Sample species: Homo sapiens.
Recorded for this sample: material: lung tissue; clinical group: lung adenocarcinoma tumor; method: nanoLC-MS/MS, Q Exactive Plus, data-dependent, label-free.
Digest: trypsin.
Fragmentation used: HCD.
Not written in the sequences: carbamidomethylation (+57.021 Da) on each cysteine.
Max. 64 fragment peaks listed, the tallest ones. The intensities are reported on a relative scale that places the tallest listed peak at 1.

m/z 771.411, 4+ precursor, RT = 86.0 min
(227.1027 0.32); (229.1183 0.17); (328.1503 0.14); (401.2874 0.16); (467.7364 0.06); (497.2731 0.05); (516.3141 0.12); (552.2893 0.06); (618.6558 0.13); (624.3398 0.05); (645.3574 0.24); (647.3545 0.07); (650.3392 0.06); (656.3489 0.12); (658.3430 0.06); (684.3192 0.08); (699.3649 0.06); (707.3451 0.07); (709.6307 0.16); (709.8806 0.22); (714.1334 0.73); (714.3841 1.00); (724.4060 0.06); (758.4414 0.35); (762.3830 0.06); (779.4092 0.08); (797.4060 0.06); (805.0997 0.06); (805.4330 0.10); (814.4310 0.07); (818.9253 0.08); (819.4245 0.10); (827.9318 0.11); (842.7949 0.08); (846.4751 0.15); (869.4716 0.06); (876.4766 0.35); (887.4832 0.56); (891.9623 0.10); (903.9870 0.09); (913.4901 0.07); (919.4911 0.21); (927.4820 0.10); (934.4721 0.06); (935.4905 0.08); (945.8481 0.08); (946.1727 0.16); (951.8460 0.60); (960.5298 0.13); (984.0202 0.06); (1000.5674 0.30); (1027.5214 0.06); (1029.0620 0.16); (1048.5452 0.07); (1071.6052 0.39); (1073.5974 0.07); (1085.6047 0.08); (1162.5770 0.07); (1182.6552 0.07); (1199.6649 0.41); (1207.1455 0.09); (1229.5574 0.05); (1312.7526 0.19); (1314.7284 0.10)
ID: DLPETLNELHLDHNKIQAIELEDLLR with an M+1 precursor (prob. 90%)
Mods: none; Calculated monoisotopic mass: 3080.6142 Da; Cleavages seen: 19 of 25; Protein: Biglycan (BGN, P21810); Protein positions: 226-251; Residues the ladder does not order: D1-L2, N7-E8, H13-K15, L24-R26
Ions assigned: y3 at 401.2874; y4 at 516.3141; y5 at 645.3574; y6 at 758.4414; y7 at 887.4832; y8 at 1000.5674; y9 at 1071.6052; y10 at 1199.6649; y11 at 1312.7526; y14++ at 846.4751; y15++ at 903.9870; y16++ at 960.5298; y17++ at 1029.0620; y18++ at 1085.6047; y20++ at 1207.1455; y20+++ at 805.0997; y21+++ at 842.7949; y22+++ at 876.4766; y23+++ at 919.4911; y24+++ at 951.8460; y24++++ at 714.1334; b2 at 229.1183; b10 at 1162.5770; y7-H2O at 869.4716; int(PE) at 227.1027; int(PET) at 328.1503; int(PETLNE) at 684.3192; y24++++ isotope at 714.3841; y20+++ isotope at 805.4330